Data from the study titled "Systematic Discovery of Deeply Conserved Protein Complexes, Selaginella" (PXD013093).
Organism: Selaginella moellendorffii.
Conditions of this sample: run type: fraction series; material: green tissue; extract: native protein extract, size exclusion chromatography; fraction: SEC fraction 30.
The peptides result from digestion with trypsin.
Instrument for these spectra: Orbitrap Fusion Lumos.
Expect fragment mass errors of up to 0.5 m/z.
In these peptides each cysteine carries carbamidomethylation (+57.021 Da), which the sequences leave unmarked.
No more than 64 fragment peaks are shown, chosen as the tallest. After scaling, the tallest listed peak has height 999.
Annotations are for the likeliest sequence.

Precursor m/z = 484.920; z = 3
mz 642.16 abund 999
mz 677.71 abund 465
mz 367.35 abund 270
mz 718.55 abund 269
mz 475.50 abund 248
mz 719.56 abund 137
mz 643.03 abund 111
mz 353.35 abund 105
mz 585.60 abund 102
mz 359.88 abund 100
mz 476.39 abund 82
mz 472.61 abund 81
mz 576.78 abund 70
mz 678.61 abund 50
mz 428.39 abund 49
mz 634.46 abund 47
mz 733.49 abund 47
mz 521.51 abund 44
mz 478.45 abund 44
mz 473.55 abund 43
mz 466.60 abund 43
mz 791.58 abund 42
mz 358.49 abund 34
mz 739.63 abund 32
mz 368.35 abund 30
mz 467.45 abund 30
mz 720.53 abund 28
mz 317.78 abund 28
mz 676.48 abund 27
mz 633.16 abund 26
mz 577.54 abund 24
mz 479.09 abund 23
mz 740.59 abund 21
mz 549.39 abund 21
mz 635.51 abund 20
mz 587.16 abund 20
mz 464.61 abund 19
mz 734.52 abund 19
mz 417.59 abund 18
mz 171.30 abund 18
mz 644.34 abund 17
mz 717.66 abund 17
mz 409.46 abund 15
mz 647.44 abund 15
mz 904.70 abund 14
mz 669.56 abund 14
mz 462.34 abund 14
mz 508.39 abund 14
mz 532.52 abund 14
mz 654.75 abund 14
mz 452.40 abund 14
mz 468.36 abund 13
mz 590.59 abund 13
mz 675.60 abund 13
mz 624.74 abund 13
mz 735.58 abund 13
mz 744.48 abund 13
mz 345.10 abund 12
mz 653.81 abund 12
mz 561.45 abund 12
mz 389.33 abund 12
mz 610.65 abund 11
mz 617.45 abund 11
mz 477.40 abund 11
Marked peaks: 676.48 -> y6 | 585.60 -> y10 2+ | 642.16 -> y11 2+ | 428.39 -> y11 3+ | 677.71 -> y12 2+ | 549.39 -> b5 | 479.09 -> parent-H2O 3+
Ranking: {"VAIQHIDDAQQSK": "confident, 99%"}
Modifications: none
Theoretical neutral mass: 1451.7369 Da
Share of listed intensity explained: 40%
Backbone bonds with an ion: 5 of 12
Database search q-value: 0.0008
Residues the ladder does not order: Q4-H5, I6-D7, D8-K13